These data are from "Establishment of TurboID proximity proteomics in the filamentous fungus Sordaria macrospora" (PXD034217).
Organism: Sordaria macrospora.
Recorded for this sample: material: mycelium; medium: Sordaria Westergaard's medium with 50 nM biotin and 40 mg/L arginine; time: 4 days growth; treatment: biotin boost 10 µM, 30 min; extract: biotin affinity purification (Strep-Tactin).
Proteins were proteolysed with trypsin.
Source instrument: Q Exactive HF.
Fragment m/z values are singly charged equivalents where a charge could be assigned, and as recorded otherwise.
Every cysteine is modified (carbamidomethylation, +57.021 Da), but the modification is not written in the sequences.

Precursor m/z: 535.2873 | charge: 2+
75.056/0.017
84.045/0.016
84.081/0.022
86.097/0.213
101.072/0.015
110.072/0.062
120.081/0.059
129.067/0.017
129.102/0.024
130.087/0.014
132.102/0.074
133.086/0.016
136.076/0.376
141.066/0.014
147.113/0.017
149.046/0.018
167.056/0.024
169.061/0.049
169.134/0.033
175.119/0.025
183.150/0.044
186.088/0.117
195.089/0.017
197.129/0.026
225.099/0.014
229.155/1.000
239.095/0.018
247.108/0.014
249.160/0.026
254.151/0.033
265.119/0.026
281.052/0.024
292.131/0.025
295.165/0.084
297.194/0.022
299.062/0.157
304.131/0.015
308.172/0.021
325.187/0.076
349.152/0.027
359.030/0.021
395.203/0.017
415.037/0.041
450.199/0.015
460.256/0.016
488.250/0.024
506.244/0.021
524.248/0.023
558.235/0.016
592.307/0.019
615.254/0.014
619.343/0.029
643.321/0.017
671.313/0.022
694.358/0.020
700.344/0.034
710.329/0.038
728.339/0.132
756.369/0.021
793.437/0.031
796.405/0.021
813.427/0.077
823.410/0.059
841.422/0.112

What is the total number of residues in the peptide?
The peptide has 10 residues.

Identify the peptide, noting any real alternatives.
{"LGHSEFGLPI": "confident"}

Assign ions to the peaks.
132.102 y1; 229.155 y2; 308.172 b3; 395.203 b4; 524.248 b5; 671.313 b6; 728.339 b7; 841.422 b8; 710.329 b7-H2O; 823.410 b8-H2O; 643.321 a6; 700.344 a7; 813.427 a8; 195.089 int GH; 225.099 int HS; 84.045 imm E-H2O; 86.097 imm L/I; 110.072 imm H; 120.081 imm F

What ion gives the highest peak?
m/z 229.155 represents y2, namely the last 2 residues (PI), charge 1+.

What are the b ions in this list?
b3, b4, b5, b6, b7 and b8.

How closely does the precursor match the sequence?
Expected m/z 535.2875; deviation -0.3 ppm.

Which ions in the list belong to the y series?
y1 and y2.